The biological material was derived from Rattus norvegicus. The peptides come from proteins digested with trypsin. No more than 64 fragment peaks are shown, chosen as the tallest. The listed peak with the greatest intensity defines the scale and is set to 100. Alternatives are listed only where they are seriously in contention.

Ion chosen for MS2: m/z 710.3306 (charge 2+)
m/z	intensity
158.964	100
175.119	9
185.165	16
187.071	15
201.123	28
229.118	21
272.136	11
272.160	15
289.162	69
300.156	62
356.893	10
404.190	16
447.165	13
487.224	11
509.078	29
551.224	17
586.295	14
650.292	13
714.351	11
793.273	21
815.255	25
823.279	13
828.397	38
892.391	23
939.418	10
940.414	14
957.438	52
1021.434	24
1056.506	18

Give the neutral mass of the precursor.
1418.647 Da, obtained as 2 × (m/z − 1.00728).

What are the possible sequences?
ADIVENQVM(ox)DNR
Reliability: near certain, 99%

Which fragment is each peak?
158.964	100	?
175.119	9	y1
185.165	16	?
187.071	15	b2
201.123	28	?
229.118	21	?
272.136	11	y2-NH3
272.160	15	a3
289.162	69	y2
300.156	62	b3
356.893	10	?
404.190	16	y3
447.165	13	?
487.224	11	y4-CH4SO
509.078	29	?
551.224	17	y4
586.295	14	y5-CH4SO
650.292	13	y5
714.351	11	y6-CH4SO
793.273	21	?
815.255	25	?
823.279	13	?
828.397	38	y7-CH4SO
892.391	23	y7
939.418	10	?
940.414	14	?
957.438	52	y8-CH4SO
1021.434	24	y8
1056.506	18	y9-CH4SO

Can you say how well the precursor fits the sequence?
With a calculated m/z of 710.3303, the error comes to +0.5 ppm.

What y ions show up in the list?
y1, y2, y3, y4, y5, y7 and y8.

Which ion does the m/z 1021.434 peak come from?
The ion y8 gives the peak at m/z 1021.434; it corresponds to the last 8 residues (ENQVMDNR), charge 1+.

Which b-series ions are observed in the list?
b2 and b3.